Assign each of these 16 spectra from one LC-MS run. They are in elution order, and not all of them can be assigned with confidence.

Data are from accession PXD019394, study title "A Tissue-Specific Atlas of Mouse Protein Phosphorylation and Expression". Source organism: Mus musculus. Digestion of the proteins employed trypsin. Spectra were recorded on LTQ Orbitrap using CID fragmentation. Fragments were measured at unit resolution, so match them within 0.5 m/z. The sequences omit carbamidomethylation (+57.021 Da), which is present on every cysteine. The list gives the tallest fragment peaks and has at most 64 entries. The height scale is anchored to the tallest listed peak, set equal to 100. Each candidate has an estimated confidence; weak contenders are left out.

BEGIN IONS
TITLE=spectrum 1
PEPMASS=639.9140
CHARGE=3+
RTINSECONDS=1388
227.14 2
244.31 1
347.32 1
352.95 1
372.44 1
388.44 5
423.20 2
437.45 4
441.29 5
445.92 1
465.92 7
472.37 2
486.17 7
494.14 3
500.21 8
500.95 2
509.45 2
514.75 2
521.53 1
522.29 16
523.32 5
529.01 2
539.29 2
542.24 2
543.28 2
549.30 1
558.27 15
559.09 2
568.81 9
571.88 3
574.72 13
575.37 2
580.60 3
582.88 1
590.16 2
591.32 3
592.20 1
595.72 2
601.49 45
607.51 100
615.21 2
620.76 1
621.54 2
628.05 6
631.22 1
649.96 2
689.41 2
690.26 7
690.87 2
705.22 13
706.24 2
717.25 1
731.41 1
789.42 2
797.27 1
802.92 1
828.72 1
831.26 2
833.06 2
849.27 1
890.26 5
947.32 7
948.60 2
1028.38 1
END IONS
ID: SRKS[Phospho]PS[Phospho]PAGGGSS[Phospho]PYSR
Certainty: probable, 90%
Close rivals: S[Phospho]RKSPS[Phospho]PAGGGSS[Phospho]PYSR - outside chance, 5%
Localization is not certain.
Calculated mass: 1916.7220 Da
Matched intensity: 55%
Matched peaks (first sequence):
- y4, 522.29
- y5, 689.41
- y8, 890.26
- y9, 947.32
- y11++, 558.27
- b8++, 486.17
- b10++, 543.28
- b11++, 571.88
- y5-H3PO4, 591.32
- b4-H3PO4, 441.29
- b6-H3PO4, 705.22
- b8-H3PO4++, 437.45
- b10-H3PO4++, 494.14
- b13-H3PO4++, 649.96
- p-H3PO4+++, 607.51
- y4 isotope, 523.32
- y5-H3PO4 isotope, 592.20
- b6-H3PO4 isotope, 706.24

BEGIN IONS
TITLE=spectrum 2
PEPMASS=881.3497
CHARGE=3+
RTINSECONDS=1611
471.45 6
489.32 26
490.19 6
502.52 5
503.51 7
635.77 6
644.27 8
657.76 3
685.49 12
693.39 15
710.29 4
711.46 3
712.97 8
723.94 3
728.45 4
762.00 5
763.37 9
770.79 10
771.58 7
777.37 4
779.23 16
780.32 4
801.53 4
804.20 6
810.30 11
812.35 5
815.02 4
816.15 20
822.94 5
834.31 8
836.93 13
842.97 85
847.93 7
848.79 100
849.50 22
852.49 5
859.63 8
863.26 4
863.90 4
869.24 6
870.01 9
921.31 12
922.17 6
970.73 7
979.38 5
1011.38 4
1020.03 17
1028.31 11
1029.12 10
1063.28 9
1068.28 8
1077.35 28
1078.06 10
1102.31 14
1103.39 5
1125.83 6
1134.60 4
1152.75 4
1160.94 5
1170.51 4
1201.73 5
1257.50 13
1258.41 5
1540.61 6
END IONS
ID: RRES[Phospho]TS[Phospho]PQPADSACSS[Phospho]PVPSTGK
Certainty: outside chance, 35%
Close rivals: RRES[Phospho]TS[Phospho]PQPADS[Phospho]ACSSPVPSTGK - outside chance, 30%; RREST[Phospho]S[Phospho]PQPADSACSS[Phospho]PVPSTGK - outside chance, 10%; RREST[Phospho]S[Phospho]PQPADS[Phospho]ACSSPVPSTGK - outside chance, 10%; something unlisted - outside chance, 15%
Localization is not certain.
Matched peaks (first sequence):
- y5, 489.32
- y7, 685.49
- y11, 1170.51
- y12, 1257.50
- y15, 1540.61
- y15++, 770.79
- b5, 710.29
- b8, 1102.31
- b10++, 635.77
- b11++, 693.39
- b19++, 1125.83
- y9-H2O, 921.31
- b6-H3PO4, 779.23
- b11-H3PO4++, 644.27
- b13-H2O++, 763.37
- b17++ or b18-H3PO4++, 1028.31
- b18++ or b19-H3PO4++, 1077.35
- p-H3PO4+++, 848.79
- y5 isotope, 490.19
- b6-H3PO4 isotope, 780.32
- y9-H2O isotope, 922.17
- b8 isotope, 1103.39
- y12 isotope, 1258.41

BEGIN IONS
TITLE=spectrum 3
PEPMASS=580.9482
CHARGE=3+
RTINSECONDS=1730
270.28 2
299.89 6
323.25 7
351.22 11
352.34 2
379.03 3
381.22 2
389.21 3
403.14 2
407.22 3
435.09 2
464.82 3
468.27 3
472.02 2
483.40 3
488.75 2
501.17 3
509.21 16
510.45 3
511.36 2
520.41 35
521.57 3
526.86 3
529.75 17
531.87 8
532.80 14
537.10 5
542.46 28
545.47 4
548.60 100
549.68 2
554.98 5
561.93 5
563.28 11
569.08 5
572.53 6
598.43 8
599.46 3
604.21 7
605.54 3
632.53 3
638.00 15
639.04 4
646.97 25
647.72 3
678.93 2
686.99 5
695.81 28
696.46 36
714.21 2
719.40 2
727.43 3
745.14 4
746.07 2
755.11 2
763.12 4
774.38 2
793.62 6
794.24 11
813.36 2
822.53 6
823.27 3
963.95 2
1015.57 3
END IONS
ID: PGPVPSS[Phospho]PSQEPPTKR
Certainty: probable, 85%
Close rivals: PGPVPS[Phospho]SPSQEPPTKR - outside chance, 10%
Localization is not certain.
Calculated mass: 1739.8244 Da
Matched intensity: 48%
Matched peaks (first sequence):
- y4, 501.17
- y6, 727.43
- y9++, 520.41
- y12++, 695.81
- y14++, 794.24
- y14+++, 529.75
- y15++, 822.53
- y10-H3PO4++, 554.98
- y12-H3PO4++, 646.97
- b11-H2O++, 563.28
- b4 or b8-H3PO4++, 351.22
- p-H3PO4+++, 548.60

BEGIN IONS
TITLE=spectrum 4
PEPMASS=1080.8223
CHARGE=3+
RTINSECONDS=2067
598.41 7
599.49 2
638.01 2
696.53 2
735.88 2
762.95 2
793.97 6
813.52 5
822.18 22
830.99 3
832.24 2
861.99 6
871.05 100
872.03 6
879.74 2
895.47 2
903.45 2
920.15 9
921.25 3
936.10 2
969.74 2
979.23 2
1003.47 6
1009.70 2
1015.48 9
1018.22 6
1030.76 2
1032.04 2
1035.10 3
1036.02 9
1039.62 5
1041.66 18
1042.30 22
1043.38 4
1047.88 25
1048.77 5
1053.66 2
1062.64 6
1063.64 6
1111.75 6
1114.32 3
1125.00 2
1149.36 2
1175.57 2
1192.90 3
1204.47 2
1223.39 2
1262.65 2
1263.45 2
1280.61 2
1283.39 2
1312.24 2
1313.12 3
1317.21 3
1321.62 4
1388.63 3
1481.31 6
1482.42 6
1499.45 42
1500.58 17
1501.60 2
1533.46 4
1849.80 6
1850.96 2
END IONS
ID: YGGSVGSRSS[Phospho]PPATDPGPVPSS[Phospho]PSQEPPTKR selected as M+1
Certainty: uncertain, 45%
Close rivals: YGGSVGS[Phospho]RSSPPATDPGPVPSS[Phospho]PSQEPPTKR selected as M+1 - outside chance, 10%; YGGSVGSRSS[Phospho]PPATDPGPVPS[Phospho]SPSQEPPTKR selected as M+1 - outside chance, 10%; YGGSVGSRS[Phospho]SPPATDPGPVPSS[Phospho]PSQEPPTKR selected as M+1 - outside chance, 10%; something unlisted - outside chance, 25%
Localization is not certain.
Matched peaks (first sequence):
- y9, 1039.62
- y14++, 793.97
- y16++, 871.05
- y18++, 979.23
- y21++, 1111.75
- y26++, 1388.63
- b13, 1283.39
- b15, 1499.45
- b19, 1849.80
- b24++, 1192.90
- b30++, 1533.46
- y21-H3PO4++, 1062.64
- y16-H3PO4++ or y15++, 822.18
- p-H3PO4+++, 1047.88
- b15 isotope, 1500.58
- b19 isotope, 1850.96

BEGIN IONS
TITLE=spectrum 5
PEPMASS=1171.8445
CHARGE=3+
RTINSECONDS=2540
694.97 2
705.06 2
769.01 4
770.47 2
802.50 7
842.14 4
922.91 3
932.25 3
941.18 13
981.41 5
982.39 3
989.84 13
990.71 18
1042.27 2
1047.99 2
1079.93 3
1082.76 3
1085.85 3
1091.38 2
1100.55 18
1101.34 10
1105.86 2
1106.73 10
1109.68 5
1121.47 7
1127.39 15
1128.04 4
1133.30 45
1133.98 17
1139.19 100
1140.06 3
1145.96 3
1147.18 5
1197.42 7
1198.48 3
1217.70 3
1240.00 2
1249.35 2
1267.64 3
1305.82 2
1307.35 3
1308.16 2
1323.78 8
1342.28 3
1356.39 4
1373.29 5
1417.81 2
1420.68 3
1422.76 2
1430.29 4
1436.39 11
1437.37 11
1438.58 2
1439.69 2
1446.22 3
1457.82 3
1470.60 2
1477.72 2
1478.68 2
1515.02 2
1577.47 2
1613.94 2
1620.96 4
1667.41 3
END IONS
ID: DRGETPLPDSEGS[Phospho]IPTS[Phospho]PEAEEKQPMGEIQK selected as M+1
Certainty: uncertain, 60%
Close rivals: DRGETPLPDS[Phospho]EGSIPTS[Phospho]PEAEEKQPMGEIQK selected as M+1 - outside chance, 15%; something unlisted - outside chance, 25%
Localization is not certain.
Matched peaks (first sequence):
- y7, 802.50
- y30+++, 1133.30
- b9, 981.41
- b11, 1197.42
- y20-H3PO4++, 1109.68
- y22-H3PO4++, 1217.70
- y30-H3PO4+++, 1100.55
- y17++ or b18-H2O++, 989.84
- y24-H3PO4++ or y23++, 1323.78
- p-H3PO4+++, 1139.19
- b9 isotope, 982.39
- b11 isotope, 1198.48

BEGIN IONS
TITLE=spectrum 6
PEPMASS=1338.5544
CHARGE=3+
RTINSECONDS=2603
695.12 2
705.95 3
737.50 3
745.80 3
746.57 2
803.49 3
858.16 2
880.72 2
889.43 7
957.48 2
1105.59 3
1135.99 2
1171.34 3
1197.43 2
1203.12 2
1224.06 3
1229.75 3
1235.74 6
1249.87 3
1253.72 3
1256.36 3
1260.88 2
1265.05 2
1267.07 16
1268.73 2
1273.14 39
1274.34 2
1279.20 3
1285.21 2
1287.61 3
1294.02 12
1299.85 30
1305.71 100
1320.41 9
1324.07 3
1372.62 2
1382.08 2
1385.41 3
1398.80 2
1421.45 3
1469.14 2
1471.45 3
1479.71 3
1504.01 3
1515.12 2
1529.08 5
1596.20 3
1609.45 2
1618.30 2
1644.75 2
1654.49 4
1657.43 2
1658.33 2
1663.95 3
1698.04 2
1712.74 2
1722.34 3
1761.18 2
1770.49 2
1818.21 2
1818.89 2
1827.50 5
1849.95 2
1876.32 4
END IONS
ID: LPSSTDKEVVDT[Phospho]LS[Phospho]NGSETDGDDTPRDISDMTPDSR selected as M+1
Certainty: outside chance, 25%
Close rivals: LPSSTDKEVVDTLS[Phospho]NGS[Phospho]ETDGDDTPRDISDMTPDSR selected as M+1 - outside chance, 20%; LPSSTDKEVVDT[Phospho]LSNGS[Phospho]ETDGDDTPRDISDMTPDSR selected as M+1 - outside chance, 10%; LPSSTDKEVVDTLS[Phospho]NGSET[Phospho]DGDDTPRDISDMTPDSR selected as M+1 - outside chance, 10%; something unlisted - outside chance, 35%
Localization is not certain.
Matched peaks (first sequence):
- y13++, 745.80
- y16++, 889.43
- y25++, 1421.45
- b9, 957.48
- b30++, 1654.49
- b33++, 1818.89
- b34++, 1876.32
- b28-H3PO4++, 1504.01
- b34-H3PO4++, 1827.50
- p-H3PO4+++, 1305.71

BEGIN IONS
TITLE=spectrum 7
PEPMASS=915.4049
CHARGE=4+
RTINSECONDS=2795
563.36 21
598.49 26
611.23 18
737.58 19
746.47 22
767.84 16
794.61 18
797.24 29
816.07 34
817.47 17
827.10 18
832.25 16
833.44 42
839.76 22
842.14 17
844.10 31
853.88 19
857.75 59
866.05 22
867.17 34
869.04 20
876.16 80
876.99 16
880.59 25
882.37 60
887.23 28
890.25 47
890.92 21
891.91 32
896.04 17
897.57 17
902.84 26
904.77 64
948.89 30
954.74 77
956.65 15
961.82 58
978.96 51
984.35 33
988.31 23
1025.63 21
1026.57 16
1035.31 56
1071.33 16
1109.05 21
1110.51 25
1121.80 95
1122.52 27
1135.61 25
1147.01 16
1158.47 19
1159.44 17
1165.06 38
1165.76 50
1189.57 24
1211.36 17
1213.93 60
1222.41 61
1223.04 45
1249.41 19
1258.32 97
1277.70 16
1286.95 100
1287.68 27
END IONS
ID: SVS[Phospho]KESVASMGADSGDDFASDGSSSREDLSSQLLR selected as M+1
Certainty: outside chance, 35%
Close rivals: SVSKES[Phospho]VASMGADSGDDFASDGSSSREDLSSQLLR selected as M+1 - outside chance, 25%; S[Phospho]VSKESVASMGADSGDDFASDGSSSREDLSSQLLR selected as M+1 - outside chance, 20%; SVSKESVAS[Phospho]MGADSGDDFASDGSSSREDLSSQLLR selected as M+1 - outside chance, 10%
Localization is not certain.
Matched peaks (first sequence):
- y16++, 869.04
- y17++, 904.77
- y19++, 1035.31
- y21++, 1121.80
- y22++, 1165.06
- y23++, 1222.41
- y24++, 1258.32
- y25++, 1286.95
- y28+++, 954.74
- b5, 611.23
- b7, 797.24
- b15++, 737.58
- b19++, 961.82
- p-H3PO4++++, 890.92

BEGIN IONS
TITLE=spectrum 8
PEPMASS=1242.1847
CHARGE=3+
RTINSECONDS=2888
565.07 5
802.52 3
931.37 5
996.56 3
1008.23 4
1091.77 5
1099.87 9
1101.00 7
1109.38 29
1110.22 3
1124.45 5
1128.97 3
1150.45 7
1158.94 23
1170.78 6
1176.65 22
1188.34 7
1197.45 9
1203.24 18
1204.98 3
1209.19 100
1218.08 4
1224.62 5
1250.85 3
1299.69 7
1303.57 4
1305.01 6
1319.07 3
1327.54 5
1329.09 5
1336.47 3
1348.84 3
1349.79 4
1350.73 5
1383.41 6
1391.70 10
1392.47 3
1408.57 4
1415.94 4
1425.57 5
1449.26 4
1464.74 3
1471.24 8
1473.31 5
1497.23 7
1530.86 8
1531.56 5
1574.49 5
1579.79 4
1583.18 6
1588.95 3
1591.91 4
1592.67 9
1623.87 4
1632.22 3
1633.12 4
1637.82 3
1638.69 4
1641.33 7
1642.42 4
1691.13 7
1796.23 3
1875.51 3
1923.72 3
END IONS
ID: SAYQDYDS[Phospho]DS[Phospho]DVPEELKRDYVDEQTGDVPVK selected as M+2
Certainty: uncertain, 45%
Close rivals: SAYQ[Deamidated]DYDS[Phospho]DS[Phospho]DVPEELKRDYVDEQTGDVPVK selected as M+1 - outside chance, 30%; something unlisted - outside chance, 25%
The extra dalton could be deamidation or an isotope peak.
Matched peaks (first sequence):
- y12, 1349.79
- y13, 1464.74
- y19++, 1109.38
- y20++, 1158.94
- y22++, 1299.69
- y26++, 1579.79
- b27++, 1641.33
- y19-H2O++, 1099.87
- y22-H3PO4++, 1250.85
- y25-H3PO4++, 1449.26
- y26-H3PO4++, 1530.86
- b12-H3PO4, 1408.57
- b23-H3PO4++ or y24-H3PO4++, 1391.70
- p-H3PO4+++, 1209.19

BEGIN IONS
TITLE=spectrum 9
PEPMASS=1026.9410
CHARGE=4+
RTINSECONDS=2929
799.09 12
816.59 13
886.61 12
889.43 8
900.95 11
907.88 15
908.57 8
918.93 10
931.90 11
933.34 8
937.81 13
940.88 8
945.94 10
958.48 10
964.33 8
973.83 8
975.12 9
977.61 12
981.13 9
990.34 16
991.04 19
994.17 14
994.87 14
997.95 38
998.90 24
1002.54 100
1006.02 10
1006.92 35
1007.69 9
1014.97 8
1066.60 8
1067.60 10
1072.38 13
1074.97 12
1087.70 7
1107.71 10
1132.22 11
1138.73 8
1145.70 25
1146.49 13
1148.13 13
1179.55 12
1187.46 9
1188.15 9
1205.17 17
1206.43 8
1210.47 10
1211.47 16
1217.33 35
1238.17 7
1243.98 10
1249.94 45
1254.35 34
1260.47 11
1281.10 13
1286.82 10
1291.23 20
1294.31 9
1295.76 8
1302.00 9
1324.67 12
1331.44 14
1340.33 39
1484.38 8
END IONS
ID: IDEPNTPYHNMIGDDEDAYS[Phospho]DSEGNEVMTPDILAKK selected as M+1
Certainty: outside chance, 15%
Close rivals: IDEPNTPYHNMIGDDEDAYSDSEGNEVMT[Phospho]PDILAKK selected as M+1 - outside chance, 15%; something unlisted - favoured, 70%
Localization is not certain.
Matched peaks (first sequence):
- y15++, 816.59
- y20++, 1132.22
- y22++, 1254.35
- y24++, 1340.33
- y32+++, 1217.33
- y33+++, 1249.94
- b9, 1067.60
- y24-H3PO4++, 1291.23
- b24-H3PO4++, 1324.67
- b20++ or y31+++, 1179.55
- p-H3PO4++++, 1002.54

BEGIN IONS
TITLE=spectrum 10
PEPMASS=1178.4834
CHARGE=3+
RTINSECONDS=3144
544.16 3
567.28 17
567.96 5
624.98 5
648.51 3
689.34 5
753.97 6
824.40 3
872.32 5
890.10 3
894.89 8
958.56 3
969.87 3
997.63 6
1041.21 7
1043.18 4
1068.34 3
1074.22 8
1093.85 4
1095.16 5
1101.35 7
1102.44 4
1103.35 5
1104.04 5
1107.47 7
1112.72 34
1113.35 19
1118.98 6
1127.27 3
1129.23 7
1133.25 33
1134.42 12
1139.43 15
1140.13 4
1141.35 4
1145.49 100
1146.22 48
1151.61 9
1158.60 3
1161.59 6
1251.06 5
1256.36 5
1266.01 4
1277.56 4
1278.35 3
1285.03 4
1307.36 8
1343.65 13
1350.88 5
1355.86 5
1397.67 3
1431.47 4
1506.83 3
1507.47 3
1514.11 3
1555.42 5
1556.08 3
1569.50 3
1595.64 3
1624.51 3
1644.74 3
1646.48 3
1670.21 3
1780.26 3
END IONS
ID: HLAGYESSSTLMTSELESTSLGDSDEDDTMS[Phospho]R selected as M+2
Certainty: uncertain, 55%
Close rivals: HLAGYESSSTLMTSELESTSLGDSDEDDT[Phospho]MSR selected as M+2 - outside chance, 10%; HLAGYESSSTLMTSELESTSLGDS[Phospho]DEDDTMSR selected as M+2 - outside chance, 10%; something unlisted - outside chance, 25%
Localization is not certain.
Matched peaks (first sequence):
- y5, 689.34
- y11, 1307.36
- y13, 1507.47
- y24++, 1343.65
- b11, 1146.22
- b12, 1277.56
- b21++, 1112.72
- b30++, 1595.64
- p-H3PO4+++, 1145.49

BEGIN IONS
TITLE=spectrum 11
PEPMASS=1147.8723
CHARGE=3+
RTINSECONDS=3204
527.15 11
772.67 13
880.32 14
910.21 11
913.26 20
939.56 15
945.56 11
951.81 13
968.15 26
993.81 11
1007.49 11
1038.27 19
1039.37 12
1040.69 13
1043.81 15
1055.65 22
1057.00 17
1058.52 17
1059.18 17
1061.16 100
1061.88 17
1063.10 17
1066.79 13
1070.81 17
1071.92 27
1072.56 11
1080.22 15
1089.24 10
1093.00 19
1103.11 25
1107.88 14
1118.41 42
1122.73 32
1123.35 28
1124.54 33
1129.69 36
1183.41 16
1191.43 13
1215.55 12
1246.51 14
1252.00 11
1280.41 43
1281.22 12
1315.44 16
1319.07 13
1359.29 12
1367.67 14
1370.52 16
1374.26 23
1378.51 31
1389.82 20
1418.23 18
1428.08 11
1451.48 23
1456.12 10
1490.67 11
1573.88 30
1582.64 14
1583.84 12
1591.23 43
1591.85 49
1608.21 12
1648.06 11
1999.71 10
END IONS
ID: VCPQTDAENATDNKLISESSPMNEFETLTAK selected as M+1
Certainty: probable, 90%
Calculated mass: 3439.5759 Da
Matched intensity: 27%
Matched peaks:
- y10, 1183.41
- y11, 1280.41
- y12, 1367.67
- y25++, 1370.52
- y26++, 1428.08
- y29++, 1591.23
- b18++, 993.81
- b21++, 1129.69
- b23++, 1252.00
- b30++, 1648.06
- a10, 1058.52
- y29+++ or y19-H2O++, 1061.16
- y11 isotope, 1281.22

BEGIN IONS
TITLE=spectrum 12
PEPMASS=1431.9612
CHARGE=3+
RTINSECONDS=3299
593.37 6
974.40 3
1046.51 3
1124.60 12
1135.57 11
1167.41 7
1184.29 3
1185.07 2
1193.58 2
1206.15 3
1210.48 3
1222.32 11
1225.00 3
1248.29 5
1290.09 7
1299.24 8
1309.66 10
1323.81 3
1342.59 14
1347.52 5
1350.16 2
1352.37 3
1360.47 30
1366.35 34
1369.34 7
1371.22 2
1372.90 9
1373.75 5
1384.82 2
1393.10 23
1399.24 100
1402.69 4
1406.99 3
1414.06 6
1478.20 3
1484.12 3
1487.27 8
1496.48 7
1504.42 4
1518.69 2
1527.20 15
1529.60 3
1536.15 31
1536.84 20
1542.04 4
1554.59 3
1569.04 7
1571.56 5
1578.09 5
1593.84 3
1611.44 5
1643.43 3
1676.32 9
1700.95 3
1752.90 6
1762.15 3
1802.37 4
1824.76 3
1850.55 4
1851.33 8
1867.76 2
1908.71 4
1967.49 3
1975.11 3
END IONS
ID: GLPSAGSKEDVT[Phospho]PPLS[Phospho]PDDLKYIEEFHSNDWDYASPR selected as M+1
Certainty: uncertain, 40%
Close rivals: GLPS[Phospho]AGSKEDVTPPLS[Phospho]PDDLKYIEEFHSNDWDYASPR selected as M+1 - outside chance, 25%; GLPSAGS[Phospho]KEDVTPPLS[Phospho]PDDLKYIEEFHSNDWDYASPR selected as M+1 - outside chance, 15%; something unlisted - outside chance, 20%
Localization is not certain.
Matched peaks (first sequence):
- y5, 593.37
- y10, 1210.48
- y11, 1347.52
- y14, 1752.90
- y18++, 1135.57
- y21++, 1299.24
- y25++, 1536.15
- y27++, 1676.32
- b15, 1529.60
- b18, 1908.71
- y25-H3PO4++, 1487.27
- y25-H2O++, 1527.20
- b23-H3PO4++, 1222.32
- b29-H3PO4++, 1593.84
- y35-H3PO4+++ or y34+++, 1342.59
- p-H3PO4+++, 1399.24

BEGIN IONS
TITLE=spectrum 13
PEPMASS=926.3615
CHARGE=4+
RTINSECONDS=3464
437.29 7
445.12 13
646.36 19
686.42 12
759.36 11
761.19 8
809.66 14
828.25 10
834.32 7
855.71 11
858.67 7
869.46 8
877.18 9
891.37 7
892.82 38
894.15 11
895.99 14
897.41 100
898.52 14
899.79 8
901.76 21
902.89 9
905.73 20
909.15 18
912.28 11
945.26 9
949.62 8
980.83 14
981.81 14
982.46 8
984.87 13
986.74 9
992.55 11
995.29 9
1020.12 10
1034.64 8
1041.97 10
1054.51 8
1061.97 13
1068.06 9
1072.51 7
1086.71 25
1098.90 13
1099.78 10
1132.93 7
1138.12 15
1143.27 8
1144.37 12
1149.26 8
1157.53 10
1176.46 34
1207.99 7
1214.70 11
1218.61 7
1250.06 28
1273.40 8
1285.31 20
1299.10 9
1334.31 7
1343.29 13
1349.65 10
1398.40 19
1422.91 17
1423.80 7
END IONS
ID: VREDDEDS[Phospho]DDDGS[Phospho]DEEIDESLAAQFLNSGNVR selected as M+1
Certainty: favoured, 80%
Close rivals: something unlisted - outside chance, 20%
Matched peaks:
- y4, 445.12
- y6, 646.36
- y7, 759.36
- y9, 1034.64
- y11, 1176.46
- b11++, 686.42
- b14++, 855.71
- b16++, 984.87
- b18++, 1098.90
- b22++, 1299.10
- b23++, 1334.31
- b24++, 1398.40
- b11-H3PO4, 1273.40
- b17-H3PO4++, 992.55
- b22-H3PO4++, 1250.06
- b23-H3PO4++, 1285.31
- b24-H3PO4++, 1349.65
- b25-H3PO4++, 1422.91
- a11, 1343.29
- p-H3PO4++++, 901.76

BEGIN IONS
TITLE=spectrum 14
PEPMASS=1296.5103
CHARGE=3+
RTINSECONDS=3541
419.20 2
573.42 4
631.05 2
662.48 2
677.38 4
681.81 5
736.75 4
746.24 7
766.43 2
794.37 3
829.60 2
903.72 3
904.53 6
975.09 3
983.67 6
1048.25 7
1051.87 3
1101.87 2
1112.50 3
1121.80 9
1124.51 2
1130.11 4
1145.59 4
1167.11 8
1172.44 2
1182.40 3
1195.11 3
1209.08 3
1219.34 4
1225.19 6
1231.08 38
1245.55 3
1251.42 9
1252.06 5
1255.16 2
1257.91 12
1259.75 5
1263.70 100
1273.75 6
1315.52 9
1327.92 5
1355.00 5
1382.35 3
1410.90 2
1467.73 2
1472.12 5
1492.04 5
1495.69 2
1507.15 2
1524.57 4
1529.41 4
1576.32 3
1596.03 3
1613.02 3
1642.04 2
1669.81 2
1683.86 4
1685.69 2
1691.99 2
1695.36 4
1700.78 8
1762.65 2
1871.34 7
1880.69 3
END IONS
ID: SWDSWS[Phospho]DS[Phospho]EEEFFECLSDTEDLKGNGQESGKK selected as M+1
Certainty: uncertain, 50%
Close rivals: SWDS[Phospho]WSDS[Phospho]EEEFFECLSDTEDLKGNGQESGKK selected as M+1 - outside chance, 20%; S[Phospho]WDSWSDS[Phospho]EEEFFECLSDTEDLKGNGQESGKK selected as M+1 - outside chance, 10%; something unlisted - outside chance, 20%
Localization is not certain.
Matched peaks (first sequence):
- y4, 419.20
- y9, 904.53
- y11, 1145.59
- y11++, 573.42
- y12++, 631.05
- y17++, 903.72
- y18++, 983.67
- y19++, 1048.25
- y20++, 1121.80
- y21++, 1195.11
- y22++, 1259.75
- b23++, 1492.04
- y22-NH3++, 1251.42
- y29-H3PO4++, 1700.78
- b28-H3PO4++, 1685.69
- y23-H2O++ or y23-NH3++, 1315.52
- p-H3PO4+++, 1263.70

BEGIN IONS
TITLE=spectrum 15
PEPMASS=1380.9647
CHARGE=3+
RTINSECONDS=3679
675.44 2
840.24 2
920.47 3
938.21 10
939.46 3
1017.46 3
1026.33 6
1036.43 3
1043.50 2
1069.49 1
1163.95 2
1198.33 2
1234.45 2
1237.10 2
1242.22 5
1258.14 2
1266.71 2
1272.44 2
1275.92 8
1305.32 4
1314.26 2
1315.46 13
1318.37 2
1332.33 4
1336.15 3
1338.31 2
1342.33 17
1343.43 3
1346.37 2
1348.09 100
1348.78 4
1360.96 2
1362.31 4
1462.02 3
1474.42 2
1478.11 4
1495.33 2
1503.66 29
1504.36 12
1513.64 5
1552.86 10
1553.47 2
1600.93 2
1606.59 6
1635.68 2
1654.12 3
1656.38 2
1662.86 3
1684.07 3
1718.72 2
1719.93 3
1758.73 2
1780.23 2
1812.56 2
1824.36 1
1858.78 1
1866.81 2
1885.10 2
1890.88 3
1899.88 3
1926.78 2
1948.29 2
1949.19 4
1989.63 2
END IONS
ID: unassigned

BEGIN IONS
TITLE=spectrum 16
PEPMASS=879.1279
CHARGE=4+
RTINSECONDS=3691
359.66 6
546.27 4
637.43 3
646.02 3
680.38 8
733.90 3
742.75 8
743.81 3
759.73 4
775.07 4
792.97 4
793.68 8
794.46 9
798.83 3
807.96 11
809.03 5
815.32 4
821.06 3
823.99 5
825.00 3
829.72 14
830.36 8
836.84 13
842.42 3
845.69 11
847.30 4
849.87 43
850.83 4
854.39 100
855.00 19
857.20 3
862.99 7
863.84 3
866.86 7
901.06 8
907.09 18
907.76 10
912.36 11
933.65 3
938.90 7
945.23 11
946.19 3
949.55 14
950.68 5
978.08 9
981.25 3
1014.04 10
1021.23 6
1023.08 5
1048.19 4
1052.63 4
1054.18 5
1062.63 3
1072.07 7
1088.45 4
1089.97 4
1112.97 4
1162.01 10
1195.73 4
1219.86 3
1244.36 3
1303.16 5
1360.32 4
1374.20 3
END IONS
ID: no peptide assigned